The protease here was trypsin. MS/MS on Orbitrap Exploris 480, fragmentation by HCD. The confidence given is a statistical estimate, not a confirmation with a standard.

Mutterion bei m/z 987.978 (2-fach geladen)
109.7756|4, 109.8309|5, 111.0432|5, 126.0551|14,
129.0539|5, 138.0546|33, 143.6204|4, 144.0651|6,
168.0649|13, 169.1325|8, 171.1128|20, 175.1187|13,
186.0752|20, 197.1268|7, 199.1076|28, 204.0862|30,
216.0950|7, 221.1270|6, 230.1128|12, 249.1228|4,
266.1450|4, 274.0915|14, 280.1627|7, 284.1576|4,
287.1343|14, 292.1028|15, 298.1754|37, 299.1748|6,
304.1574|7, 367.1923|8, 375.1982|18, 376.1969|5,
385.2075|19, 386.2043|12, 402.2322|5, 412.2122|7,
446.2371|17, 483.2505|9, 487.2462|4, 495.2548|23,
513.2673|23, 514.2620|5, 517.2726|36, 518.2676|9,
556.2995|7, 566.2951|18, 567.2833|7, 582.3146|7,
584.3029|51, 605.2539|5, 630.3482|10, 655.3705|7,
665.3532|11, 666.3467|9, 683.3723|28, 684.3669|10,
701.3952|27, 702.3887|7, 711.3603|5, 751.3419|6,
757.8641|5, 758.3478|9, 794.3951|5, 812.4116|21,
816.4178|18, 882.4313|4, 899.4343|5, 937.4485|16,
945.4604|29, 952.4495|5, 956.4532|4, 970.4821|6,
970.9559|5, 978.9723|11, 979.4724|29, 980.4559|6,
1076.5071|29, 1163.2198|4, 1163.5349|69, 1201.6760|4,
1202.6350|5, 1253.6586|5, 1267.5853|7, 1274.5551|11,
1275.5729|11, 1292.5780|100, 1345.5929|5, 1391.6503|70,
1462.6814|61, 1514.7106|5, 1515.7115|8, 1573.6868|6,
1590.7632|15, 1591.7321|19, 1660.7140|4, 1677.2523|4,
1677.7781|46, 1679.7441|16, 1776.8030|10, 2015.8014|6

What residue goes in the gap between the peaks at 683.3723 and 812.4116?
Subtraction gives 129.0393, which matches the residue mass of glutamate (E) (129.0426).

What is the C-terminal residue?
It is arginine (R).

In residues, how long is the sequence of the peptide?
It has 19 residues.

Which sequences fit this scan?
{"TPVSQAVESMEDAIAAAER": 0.99}

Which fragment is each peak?
ion	m/z
int PV-CO	169.1325
a2	171.1128
y1	175.1187
int PV	197.1268
b2	199.1076
b3-H2O	280.1627
int PVS	284.1576
y2-NH3	287.1343
b3	298.1754
y2	304.1574
b4-H2O	367.1923
y3	375.1982
b4	385.2075
int VSQA	386.2043
y4	446.2371
b5-H2O	495.2548
b5	513.2673
y5	517.2726
b6-H2O	566.2951
b6-NH3	567.2833
b6	584.3029
y6	630.3482
b7-H2O	665.3532
b7-NH3	666.3467
b7	683.3723
y7-NH3	684.3669
y7	701.3952
b8-H2O	794.3951
b8	812.4116
y8	816.4178
b9-NH3	882.4313
b9	899.4343
y18++	937.4485
y9	945.4604
p-H2O++	978.9723
p-NH3++	979.4724
y10	1076.5071
y11	1163.5349
b12	1274.5551
y12	1292.5780
b13	1345.5929
y13	1391.6503
y14	1462.6814
y16	1677.7781

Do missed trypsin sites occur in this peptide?
None were missed.

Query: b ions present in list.
b2, b3, b4, b5, b6, b7, b8, b9, b12 and b13.

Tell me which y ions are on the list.
y1, y2, y3, y4, y5, y6, y7, y8, y9, y10, y11, y12, y13, y14, y16 and y18.

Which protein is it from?
Carbamoyl-phosphate synthase, large subunit (HMPREF2531_00564, A0A139LT86, Bacteroides intestinalis), residues 141 to 159; it is shared, with other genes numbering 1.